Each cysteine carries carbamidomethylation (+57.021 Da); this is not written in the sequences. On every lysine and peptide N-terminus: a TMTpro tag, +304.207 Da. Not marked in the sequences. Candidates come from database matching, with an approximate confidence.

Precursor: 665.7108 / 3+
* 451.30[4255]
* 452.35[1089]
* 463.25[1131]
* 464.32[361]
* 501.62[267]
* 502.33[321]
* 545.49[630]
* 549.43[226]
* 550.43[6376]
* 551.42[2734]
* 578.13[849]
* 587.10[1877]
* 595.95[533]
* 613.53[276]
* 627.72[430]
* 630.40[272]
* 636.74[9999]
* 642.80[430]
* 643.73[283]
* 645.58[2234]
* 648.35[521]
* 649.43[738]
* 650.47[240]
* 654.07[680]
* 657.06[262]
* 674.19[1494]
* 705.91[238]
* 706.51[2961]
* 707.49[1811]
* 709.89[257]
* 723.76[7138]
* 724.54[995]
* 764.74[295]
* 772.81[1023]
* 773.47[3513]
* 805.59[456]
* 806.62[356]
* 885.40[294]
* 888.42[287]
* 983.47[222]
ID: SAPPCANSTVGVVK
Estimated confidence: confident, 99%
Modified residues: only the fixed ones
Formula: C74[13C]14H149N19[15N]4O26S
Monoisotopic mass: 1994.1116 Da
Error: -0.5 ppm
Protein match: C2 domain-containing protein 5 (C2CD5, Q86YS7)
Species: Homo sapiens
Order taken from the database: S1-A2, P3-A6, N7-T9
Assigned peaks:
723.76,b12++
550.43,y2
451.30,y1
706.51,y4
551.42,y2 iso1
645.58,b10++
674.19,b11++
463.25,b2
452.35,y1 iso1
772.81,b13++
649.43,y3
595.95,b9++
805.59,y5
464.32,b2 iso1
888.42,b6
650.47,y3 iso1

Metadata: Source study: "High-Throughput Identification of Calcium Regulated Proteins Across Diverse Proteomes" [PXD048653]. Sampled organism(s): Homo sapiens. For digestion, trypsin was used. The spectra come from Orbitrap Eclipse, and fragmentation was by CID. Fragments were measured at unit resolution, so match them within 0.5 m/z.